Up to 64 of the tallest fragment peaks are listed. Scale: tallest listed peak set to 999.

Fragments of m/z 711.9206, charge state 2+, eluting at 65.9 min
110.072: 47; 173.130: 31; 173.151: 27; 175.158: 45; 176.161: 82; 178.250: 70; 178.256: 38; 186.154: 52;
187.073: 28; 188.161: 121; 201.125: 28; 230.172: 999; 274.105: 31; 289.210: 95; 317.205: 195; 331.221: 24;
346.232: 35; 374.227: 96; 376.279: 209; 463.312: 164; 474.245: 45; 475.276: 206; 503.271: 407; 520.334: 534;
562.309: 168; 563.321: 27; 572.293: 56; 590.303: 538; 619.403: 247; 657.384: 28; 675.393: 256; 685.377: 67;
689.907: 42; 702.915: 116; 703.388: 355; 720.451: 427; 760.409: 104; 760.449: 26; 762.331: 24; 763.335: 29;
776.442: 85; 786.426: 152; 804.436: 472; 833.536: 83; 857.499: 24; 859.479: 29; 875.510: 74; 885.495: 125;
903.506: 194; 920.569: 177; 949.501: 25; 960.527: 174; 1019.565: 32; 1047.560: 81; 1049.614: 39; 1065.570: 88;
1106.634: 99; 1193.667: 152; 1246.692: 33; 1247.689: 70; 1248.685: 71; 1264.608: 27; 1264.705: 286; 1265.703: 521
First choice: [+229.1629]-SGESITVGSK[+229.1629]
Confidence: confident, 99%
Monoisotopic mass: 1421.8132 Da | Precursor error: +9.5 ppm | Intensity explained: 77% | Backbone bonds with an ion: 9 of 9 | From protein: Substrate-binding region of ABC-type glycine betaine transport system (Dhaf_2802, B8FXA7) | Residues: 47-56 | Measured neutral mass: 1421.827 Da | Order taken from the database: none
Fragment ions:
110.072: 47 [unassigned]; 173.130: 31 [internal SI-CO]; 173.151: 27 [unassigned]; 175.158: 45 [unassigned]; 176.161: 82 [unassigned]; 178.250: 70 [unassigned]; 178.256: 38 [unassigned]; 186.154: 52 [unassigned];
187.073: 28 [internal GE]; 188.161: 121 [unassigned]; 201.125: 28 [internal SI]; 230.172: 999 [intact tag]; 274.105: 31 [internal GES]; 289.210: 95 [a1]; 317.205: 195 [b1]; 331.221: 24 [unassigned];
346.232: 35 [a2]; 374.227: 96 [b2]; 376.279: 209 [y1]; 463.312: 164 [y2]; 474.245: 45 [unassigned]; 475.276: 206 [a3]; 503.271: 407 [b3]; 520.334: 534 [y3];
562.309: 168 [a4]; 563.321: 27 [unassigned]; 572.293: 56 [b4-H2O]; 590.303: 538 [b4]; 619.403: 247 [y4]; 657.384: 28 [unassigned]; 675.393: 256 [a5]; 685.377: 67 [b5-H2O];
689.907: 42 [unassigned]; 702.915: 116 [precursor-H2O++]; 703.388: 355 [b5]; 720.451: 427 [y5]; 760.409: 104 [unassigned]; 760.449: 26 [unassigned]; 762.331: 24 [unassigned]; 763.335: 29 [unassigned];
776.442: 85 [a6]; 786.426: 152 [b6-H2O]; 804.436: 472 [b6]; 833.536: 83 [y6]; 857.499: 24 [unassigned]; 859.479: 29 [unassigned]; 875.510: 74 [a7]; 885.495: 125 [b7-H2O];
903.506: 194 [b7]; 920.569: 177 [y7]; 949.501: 25 [unassigned]; 960.527: 174 [b8]; 1019.565: 32 [a9]; 1047.560: 81 [b9]; 1049.614: 39 [y8]; 1065.570: 88 [unassigned];
1106.634: 99 [y9]; 1193.667: 152 [unassigned]; 1246.692: 33 [unassigned]; 1247.689: 70 [unassigned]; 1248.685: 71 [unassigned]; 1264.608: 27 [unassigned]; 1264.705: 286 [unassigned]; 1265.703: 521 [unassigned]

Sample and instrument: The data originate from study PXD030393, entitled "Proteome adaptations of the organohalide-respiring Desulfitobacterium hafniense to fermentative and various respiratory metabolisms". Species: Desulfitobacterium hafniense DCB-2. Conditions of this sample: strain: DCB-2; material: cells; extract: OFF-Gel peptide fraction; fraction: 05. The protease used was trypsin. For these measurements the instrument was Orbitrap Fusion Lumos and fragmentation was done by HCD.